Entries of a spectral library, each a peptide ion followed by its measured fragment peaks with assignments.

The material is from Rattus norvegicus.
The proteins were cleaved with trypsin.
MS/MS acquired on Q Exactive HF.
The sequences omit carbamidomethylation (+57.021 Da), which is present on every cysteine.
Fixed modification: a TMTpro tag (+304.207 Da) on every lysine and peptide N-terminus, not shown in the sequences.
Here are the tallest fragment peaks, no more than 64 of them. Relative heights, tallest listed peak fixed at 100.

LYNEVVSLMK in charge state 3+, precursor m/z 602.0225
110.071 2
120.081 4
136.076 7 immonium Y
169.097 1 internal-VS-H2O
169.133 1
171.149 1
173.128 6 internal-SL-CO
183.113 1 internal-SL-H2O
187.108 2 internal-VS
201.123 3 internal-SL
217.137 1
226.082 2 internal-NE-H2O
230.170 3
233.180 2
244.093 4 internal-NE
268.166 3
278.113 2 internal-YN
282.181 1
305.214 4 intact tag
323.225 1
348.256 1
388.288 2
390.129 1
390.304 2 a1
407.156 1 internal-YNE
418.298 18 b1
434.256 1
442.751 1
450.317 2
451.320 33 y1
452.283 2
489.335 1
553.366 1 a2
580.359 1
581.361 17 b2
582.360 46 y2
598.388 2
667.410 1 a3
692.376 1
694.402 2
695.404 32 b3
720.400 3
747.363 1
764.468 1 y4-H2O
781.474 1
782.476 21 y4
796.452 9 a4
807.421 7 b4-NH3
823.445 4
824.447 100 b4
846.433 1
860.483 2
878.494 2
881.545 7 y5
895.520 4 a5
906.489 1 b5-NH3
922.514 1
923.515 27 b5
1022.585 3 b6
1091.606 13 b7-H2O
1109.616 2 b7
2083.321 6
Confidence in the match: 0.99

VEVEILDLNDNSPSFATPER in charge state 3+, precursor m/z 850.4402
110.071 6
120.081 12 immonium F
136.076 6
138.055 3
157.097 2 internal-SP-CO
159.092 3
175.119 13 y1
185.092 3 internal-SP
201.123 5 internal-EV-CO
202.082 3 internal-NS
229.118 6 internal-EV
230.077 3 internal-ND
230.170 5
305.214 6 intact tag
323.225 6
342.202 5 internal-VEI
343.161 2 internal-DLN
348.257 3
384.188 6 y3-NH3
401.215 26 y3
404.283 9 b1
418.299 4
451.320 16
502.262 12 y4
533.326 16 b2
573.299 11 y5
632.394 21 b3
638.424 4
703.430 4
720.368 9 y6
733.444 4 a4
760.434 7
761.437 100 b4
786.447 3
805.509 3
807.400 10 y7
832.493 3
846.526 4 a5
856.509 2 b5-H2O
873.520 3
874.521 51 b5
885.517 2
886.441 3 y8-H2O
904.452 55 y8
953.441 3
987.605 16 b6
991.484 15 y9
1088.502 4 y10-NH3
1102.633 37 b7
1105.528 18 y10
1203.528 3 y11-NH3
1215.717 6 b8
1220.556 13 y11
1280.751 2
1317.571 8 y12-NH3
1329.760 3 b9
1334.598 19 y12
1335.851 3
1345.566 2
1447.681 4 y13
1545.681 4 y14-NH3
1562.709 7 y14
1627.843 3 b12-H2O
1645.860 4 b12
Confidence in the match: 0.99